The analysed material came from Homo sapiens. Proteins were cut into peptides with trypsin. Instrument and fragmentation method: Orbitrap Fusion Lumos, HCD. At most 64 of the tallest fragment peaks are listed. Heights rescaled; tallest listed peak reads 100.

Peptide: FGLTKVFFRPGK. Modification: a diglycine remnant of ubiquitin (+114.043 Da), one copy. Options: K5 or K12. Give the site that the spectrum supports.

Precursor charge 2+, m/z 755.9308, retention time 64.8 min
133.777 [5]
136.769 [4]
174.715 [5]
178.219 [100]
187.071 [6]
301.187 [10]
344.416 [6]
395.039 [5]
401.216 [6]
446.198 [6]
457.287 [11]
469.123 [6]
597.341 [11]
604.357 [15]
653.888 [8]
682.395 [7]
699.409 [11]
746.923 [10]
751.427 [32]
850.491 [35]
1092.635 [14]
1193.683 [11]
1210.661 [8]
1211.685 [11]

K5 accounts for y5 at 604.357, y6 at 751.427 and y7 at 850.491, which K12 cannot do. The modification resides on K5; written in full, FGLTK(gg)VFFRPGK.

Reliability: 99%
Matched peaks: 301.19 [y3]; 401.22 [b4-H2O]; 457.29 [y4]; 597.34 [y9 2+]; 604.36 [y5]; 653.89 [y10 2+]; 682.40 [y11 2+]; 746.92 [precursor-H2O 2+]; 751.43 [y6]; 850.49 [y7]; 1092.64 [y8]; 1193.68 [y9]; 1210.66 [b9]